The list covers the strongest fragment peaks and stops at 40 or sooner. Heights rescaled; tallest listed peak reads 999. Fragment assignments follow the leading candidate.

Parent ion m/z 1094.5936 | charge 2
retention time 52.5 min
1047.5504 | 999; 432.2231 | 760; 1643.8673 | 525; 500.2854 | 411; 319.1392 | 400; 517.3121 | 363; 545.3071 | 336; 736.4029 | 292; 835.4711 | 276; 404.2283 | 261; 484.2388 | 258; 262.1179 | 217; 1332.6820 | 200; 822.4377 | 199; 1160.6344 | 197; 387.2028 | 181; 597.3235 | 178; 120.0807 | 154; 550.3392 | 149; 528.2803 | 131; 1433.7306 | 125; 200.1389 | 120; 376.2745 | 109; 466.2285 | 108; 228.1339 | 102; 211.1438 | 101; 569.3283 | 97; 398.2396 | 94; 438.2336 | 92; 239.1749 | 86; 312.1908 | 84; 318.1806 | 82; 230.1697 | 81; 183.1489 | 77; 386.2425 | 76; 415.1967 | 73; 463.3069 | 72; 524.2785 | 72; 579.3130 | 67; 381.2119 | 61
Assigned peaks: y(8) 1047.5504, b(4) 432.2231, y(14) 1643.8673, internal-GFN 319.1392, a(5) 517.3121, b(5) 545.3071, y(5) 736.4029, y(6) 835.4711, a(4) 404.2283, internal-PLTGD 484.2388, internal-FN 262.1179, y(11) 1332.6820, y(14)++ 822.4377, y(9) 1160.6344, internal-PLTGDI 597.3235, imm F 120.0807, y(3) 550.3392, b(5)-NH3 528.2803, y(12) 1433.7306, internal-NI-CO 200.1389, y(1) 376.2745, internal-NI 228.1339, internal-IP 211.1438, internal-PLT 312.1908, b(3) 318.1806, intact tag 230.1697, internal-IP-CO 183.1489, b(4)-NH3 415.1967, y(2) 463.3069
ID: IGFNIPLTGDIPDVGESSK(+229.16) - high, 99%
PTMs: a TMT 6/10/11-plex tag on K19
Precursor error: +4.6 ppm
Intensity explained: 84%
Source protein: ABC transporter substrate-binding protein (DQK91_13695, A0A6P1ZF97)
Position in protein: 26-44
Precursor neutral mass: 2187.173 Da
Residues the ladder does not order: I1-F3, P6-L7, G9-D10, P12-D13, G15-E16

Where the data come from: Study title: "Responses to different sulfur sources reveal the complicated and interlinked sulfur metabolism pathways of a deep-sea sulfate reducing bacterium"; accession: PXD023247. The sample derives from Oceanidesulfovibrio marinus. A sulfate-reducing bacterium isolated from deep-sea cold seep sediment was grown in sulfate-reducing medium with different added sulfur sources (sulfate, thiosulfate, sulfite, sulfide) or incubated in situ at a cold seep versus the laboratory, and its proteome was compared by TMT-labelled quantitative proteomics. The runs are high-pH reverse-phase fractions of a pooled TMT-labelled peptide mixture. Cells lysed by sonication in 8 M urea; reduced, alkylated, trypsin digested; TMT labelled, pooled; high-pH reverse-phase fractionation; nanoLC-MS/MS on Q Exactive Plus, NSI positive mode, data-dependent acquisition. Enzymatic digestion was performed using trypsin. Instrument: Q Exactive Plus (fragmentation by HCD).